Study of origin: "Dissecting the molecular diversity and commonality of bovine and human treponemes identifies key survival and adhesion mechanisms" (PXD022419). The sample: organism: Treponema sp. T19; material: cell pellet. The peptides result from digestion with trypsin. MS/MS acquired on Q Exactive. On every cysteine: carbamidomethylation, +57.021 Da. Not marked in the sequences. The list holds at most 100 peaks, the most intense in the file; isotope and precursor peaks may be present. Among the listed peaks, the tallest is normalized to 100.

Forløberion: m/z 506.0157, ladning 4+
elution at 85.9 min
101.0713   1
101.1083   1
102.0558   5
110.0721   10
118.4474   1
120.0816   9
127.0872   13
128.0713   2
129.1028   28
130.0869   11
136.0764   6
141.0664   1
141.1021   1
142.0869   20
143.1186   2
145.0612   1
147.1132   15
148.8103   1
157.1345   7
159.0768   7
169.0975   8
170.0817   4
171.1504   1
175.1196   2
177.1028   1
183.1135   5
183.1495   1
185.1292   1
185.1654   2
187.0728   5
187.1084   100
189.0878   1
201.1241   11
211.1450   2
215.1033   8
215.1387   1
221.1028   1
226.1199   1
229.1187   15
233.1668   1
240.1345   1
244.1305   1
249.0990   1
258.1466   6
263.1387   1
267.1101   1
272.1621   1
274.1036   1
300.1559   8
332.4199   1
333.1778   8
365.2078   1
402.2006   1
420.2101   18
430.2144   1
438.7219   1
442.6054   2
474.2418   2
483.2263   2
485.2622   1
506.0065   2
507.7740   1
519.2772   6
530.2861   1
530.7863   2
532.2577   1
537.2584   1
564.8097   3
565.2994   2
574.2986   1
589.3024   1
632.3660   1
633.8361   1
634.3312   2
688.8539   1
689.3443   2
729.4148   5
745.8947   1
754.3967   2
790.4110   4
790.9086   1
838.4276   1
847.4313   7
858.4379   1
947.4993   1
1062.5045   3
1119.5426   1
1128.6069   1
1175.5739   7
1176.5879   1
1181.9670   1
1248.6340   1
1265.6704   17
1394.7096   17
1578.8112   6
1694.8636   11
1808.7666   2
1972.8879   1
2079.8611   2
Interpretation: DVIDAIEHNREPLVSGEK (99%)
Chemical formula: C86H141N25O31
Theoretical neutral mass: 2020.0225 Da
Mass error: +5.5 ppm
Share of listed intensity explained: 71%
Cleavages seen: 13 of 17
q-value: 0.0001
Protein match: Oxidoreductase (HMPREF9195_00284, A0AA87NU73)
Position in protein: 311-328
Measured neutral mass: 2020.034 Da
Stretches of unproven order: D1-V2, N9-E11, G16-E17
Explained peaks:
  187.11 a2
  129.10 y1-H2O
  420.21 y4
  1265.67 y11
  1394.71 y12
  229.12 internal ID
  147.11 y1
  130.09 y1-NH3
  201.12 internal ID-CO
  110.07 imm. H
  215.10 b2
  333.18 y3
  300.16 internal IDA
  847.43 y15^2
  157.13 internal AI-CO
  159.08 internal DA-CO
  258.15 y2-H2O
  519.28 y5
  1578.81 y14
  102.06 imm. E
  187.07 internal DA
  729.41 y7
  564.81 y10^2
  754.40 y13^2
  689.34 y12-NH3^2
  211.15 internal PL
  565.30 y15^3
  226.12 internal VSG-H2O
  402.20 y4-H2O
  145.06 internal SG
  267.11 internal EH
  183.15 internal PL-CO
  688.85 y12-H2O^2
  1128.61 y10
  274.10 internal SGE
  838.43 y15-H2O^2
  249.10 internal EH-H2O
  1248.63 y11-NH3
  537.26 internal EHNR
  185.13 internal AI
  632.37 y6
  101.11 imm. K
  745.89 y13-NH3^2
  244.13 internal VSG
  365.21 y7^2